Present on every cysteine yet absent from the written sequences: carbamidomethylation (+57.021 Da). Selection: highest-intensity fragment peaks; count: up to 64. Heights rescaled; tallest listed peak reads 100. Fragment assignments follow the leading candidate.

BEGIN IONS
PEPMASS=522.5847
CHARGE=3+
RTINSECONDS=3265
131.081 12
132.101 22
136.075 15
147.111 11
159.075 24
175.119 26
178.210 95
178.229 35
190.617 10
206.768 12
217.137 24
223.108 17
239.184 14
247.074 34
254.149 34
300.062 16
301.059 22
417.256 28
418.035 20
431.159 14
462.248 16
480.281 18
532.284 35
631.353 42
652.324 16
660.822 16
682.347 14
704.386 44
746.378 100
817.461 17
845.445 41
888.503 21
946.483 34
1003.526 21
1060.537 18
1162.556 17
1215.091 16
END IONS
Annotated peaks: 175.119 y1, 462.248 y3, 704.386 y4, 817.461 y5, 888.503 y6, 1003.526 y7, 1060.537 y8, 247.074 b2
Putative IDs:
1. MDASTGDAIK[GG]TWR (prob. 0.99)
Modified residues: a diglycine remnant of ubiquitin on K10; Chemical formula: C65H104N20O23S; Calculated mass: 1564.7304 Da; Precursor mass error: +1.2 ppm; Bonds covered: 8 of 12; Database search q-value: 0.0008; From protein: Fermitin family homolog 2 (FERMT2, Q96AC1); Residues: 596-608; Taxon: Homo sapiens; Residues whose order the peaks leave open: M1-D2, A3-T5, T11-W12

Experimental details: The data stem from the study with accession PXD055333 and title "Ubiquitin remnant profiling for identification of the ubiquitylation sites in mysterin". In terms of species, the sample is from Homo sapiens. Recorded for this sample: strain: HEK293T; material: cells; genotype: mysterin RING finger mutant (H4014N) overexpression; extract: K-ε-GG ubiquitin remnant peptide enrichment. Protease used: trypsin. Fragment spectra were generated by HCD and measured on Orbitrap Fusion Lumos.